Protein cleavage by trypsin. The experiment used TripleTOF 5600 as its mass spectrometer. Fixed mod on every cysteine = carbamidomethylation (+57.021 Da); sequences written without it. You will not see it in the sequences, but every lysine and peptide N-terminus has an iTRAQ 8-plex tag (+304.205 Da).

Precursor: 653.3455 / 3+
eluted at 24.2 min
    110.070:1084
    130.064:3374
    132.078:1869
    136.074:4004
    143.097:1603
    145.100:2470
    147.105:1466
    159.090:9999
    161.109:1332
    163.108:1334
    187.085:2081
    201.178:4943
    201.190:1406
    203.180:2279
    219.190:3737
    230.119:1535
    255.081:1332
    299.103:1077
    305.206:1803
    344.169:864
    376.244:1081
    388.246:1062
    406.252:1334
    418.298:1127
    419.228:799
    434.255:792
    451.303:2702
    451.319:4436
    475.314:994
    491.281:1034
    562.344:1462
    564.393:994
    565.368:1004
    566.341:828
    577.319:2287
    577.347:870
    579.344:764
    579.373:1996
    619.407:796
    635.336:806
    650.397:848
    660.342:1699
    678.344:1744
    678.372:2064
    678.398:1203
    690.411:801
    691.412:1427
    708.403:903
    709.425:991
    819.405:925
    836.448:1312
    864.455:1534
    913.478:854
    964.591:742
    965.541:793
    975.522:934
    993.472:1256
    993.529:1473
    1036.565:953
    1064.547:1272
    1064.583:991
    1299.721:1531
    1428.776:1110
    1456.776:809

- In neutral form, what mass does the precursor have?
  Result 1957.015 Da; calc: (m/z − 1.00728) × 3.

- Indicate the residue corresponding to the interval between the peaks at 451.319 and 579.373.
  The observed gap, 128.054, agrees with the residue mass of glutamine (Q), 128.059.

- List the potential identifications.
  - TGNTWEAWEQK - high

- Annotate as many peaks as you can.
  159.090 -> imm(W) | 451.319 -> y1 | 562.344 -> y2-NH3 | 577.319 -> b3 | 579.373 -> y2 | 678.372 -> b4 | 690.411 -> y3-H2O | 864.455 -> b5 | 965.541 -> y5 | 1064.547 -> b7

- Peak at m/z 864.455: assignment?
  The identity of the m/z 864.455 peak is b5: the first 5 residues (TGNTW), charge 1+.

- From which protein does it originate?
  Poly [ADP-ribose] polymerase (Ahy_B06g079884, A0A444YGG5), residues 609 to 619 (not unique: other genes encoding it, 1).